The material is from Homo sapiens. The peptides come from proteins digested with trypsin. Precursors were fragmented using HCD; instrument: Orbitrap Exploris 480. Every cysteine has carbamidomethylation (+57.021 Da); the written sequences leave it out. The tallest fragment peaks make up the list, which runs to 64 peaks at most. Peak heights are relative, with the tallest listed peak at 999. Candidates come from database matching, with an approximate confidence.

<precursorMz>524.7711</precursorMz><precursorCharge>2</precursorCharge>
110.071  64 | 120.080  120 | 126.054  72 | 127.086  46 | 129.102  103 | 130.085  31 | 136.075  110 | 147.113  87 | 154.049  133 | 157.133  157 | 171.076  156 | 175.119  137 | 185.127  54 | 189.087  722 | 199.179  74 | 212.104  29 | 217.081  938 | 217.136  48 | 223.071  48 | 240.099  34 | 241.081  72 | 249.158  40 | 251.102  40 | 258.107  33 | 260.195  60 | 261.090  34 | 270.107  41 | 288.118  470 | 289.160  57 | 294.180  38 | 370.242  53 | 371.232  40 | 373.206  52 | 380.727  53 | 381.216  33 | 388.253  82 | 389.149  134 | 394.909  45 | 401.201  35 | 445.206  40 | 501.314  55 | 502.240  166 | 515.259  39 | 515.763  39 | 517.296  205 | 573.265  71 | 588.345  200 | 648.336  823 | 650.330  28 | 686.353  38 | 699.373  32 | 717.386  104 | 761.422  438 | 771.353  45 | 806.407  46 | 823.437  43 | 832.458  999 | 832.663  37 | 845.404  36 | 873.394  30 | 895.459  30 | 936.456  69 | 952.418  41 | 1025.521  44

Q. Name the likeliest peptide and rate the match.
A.
- SEAIMEQLK [high]

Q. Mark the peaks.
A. 832.458 -> y7 | 217.081 -> b2 | 648.336 -> y5 | 189.087 -> a2 | 288.118 -> b3 | 761.422 -> y6 | 517.296 -> y4 | 157.133 -> internal AI-CO | 389.149 -> internal MEQ | 129.102 -> y1-H2O | 147.113 -> y1 | 388.253 -> y3 | 260.195 -> y2 | 185.127 -> internal AI | 370.242 -> y3-H2O | 373.206 -> a4 | 270.107 -> b3-H2O | 515.763 -> precursor-H2O^2 | 401.201 -> b4 | 261.090 -> internal ME | 240.099 -> internal EQ-H2O | 258.107 -> internal EQ | 381.216 -> y6^2 | 130.085 -> y1-NH3

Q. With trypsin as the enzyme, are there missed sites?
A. There are none.

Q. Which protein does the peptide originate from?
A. Inhibitor of nuclear factor kappa-B kinase-interacting protein (IKBIP, Q70UQ0), residues 103 to 111.

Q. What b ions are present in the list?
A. b2, b3 and b4.